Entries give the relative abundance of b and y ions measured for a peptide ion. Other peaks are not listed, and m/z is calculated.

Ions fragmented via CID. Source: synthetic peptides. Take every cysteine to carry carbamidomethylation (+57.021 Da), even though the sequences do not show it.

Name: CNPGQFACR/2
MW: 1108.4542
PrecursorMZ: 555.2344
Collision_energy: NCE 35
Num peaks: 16
175.119 3 y1
275.081 29 b2
277.131 2 y4++
335.150 7 y2
341.160 1 y5++
372.134 2 b3
406.187 10 y3
418.198 31 y7++
429.155 4 b4
475.219 3 y8++
681.314 4 y5
704.282 4 b6
738.335 7 y6
775.319 3 b7
835.388 100 y7
935.350 5 b8

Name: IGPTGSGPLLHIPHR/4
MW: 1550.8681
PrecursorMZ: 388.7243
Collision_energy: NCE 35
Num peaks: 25
171.113 14 b2
205.119 3 y3++
261.661 2 y4++
328.203 62 y8+++
330.190 7 y5++
347.210 40 y9+++
369.213 4 b4
376.221 20 y10+++
395.228 2 y11+++
409.231 16 y3
426.235 5 b5
428.911 3 y12+++
443.275 19 y7++
459.926 2 b14+++
461.261 100 y13+++
480.269 33 y14+++
491.801 62 y8++
513.267 3 b6
515.788 3 b11++
520.312 30 y9++
522.315 5 y4
563.828 3 y10++
570.288 3 b7
592.338 4 y11++
642.862 2 y12++

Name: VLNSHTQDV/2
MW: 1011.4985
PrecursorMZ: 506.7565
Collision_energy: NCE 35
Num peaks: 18
213.160 26 b2
233.113 21 y2
327.203 4 b3
361.172 2 y3
390.704 2 b7++
400.680 2 y7++
414.235 1 b4
448.217 100 b8++
457.222 10 y8++
462.219 7 y4
551.294 7 b5
599.278 3 y5
652.341 6 b6
686.310 10 y6
780.400 37 b7
800.353 77 y7
895.427 19 b8
913.437 6 y8

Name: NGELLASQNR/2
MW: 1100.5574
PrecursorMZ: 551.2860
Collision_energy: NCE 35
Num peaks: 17
172.072 5 b2
289.162 10 y2
301.114 23 b3
414.198 28 b4
417.220 15 y3
465.754 3 y8++
494.265 3 y9++
504.252 62 y4
527.282 36 b5
575.290 100 y5
598.320 20 b6
685.352 7 b7
688.374 65 y6
801.458 43 y7
813.410 6 b8
927.453 3 b9
930.500 3 y8

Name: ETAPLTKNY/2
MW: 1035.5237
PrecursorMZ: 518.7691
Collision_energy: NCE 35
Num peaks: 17
182.081 16 y1
231.098 5 b2
296.124 14 y2
302.135 12 b3
368.205 99 y6++
403.724 25 y7++
424.219 50 y3
428.232 8 b8++
454.248 1 y8++
512.271 2 b5
525.267 25 y4
613.319 6 b6
638.351 8 y5
735.404 100 y6
741.414 9 b7
806.441 21 y7
855.457 13 b8

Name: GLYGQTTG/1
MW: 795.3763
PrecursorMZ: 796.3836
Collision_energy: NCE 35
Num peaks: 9
278.135 4 y3
334.176 10 b3
391.198 7 b4
406.193 8 y4
463.215 15 y5
519.256 58 b5
620.304 94 b6
626.278 75 y6
721.352 100 b7

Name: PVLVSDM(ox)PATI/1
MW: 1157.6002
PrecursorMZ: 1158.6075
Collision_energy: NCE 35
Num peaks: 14
401.239 13 y4
409.281 4 b4
496.313 6 b5
548.275 16 y5
611.340 17 b6
663.302 3 y6
750.334 18 y7
758.375 73 b7
849.402 17 y8
855.428 5 b8
926.465 39 b9
962.486 19 y9
1027.513 100 b10
1061.555 2 y10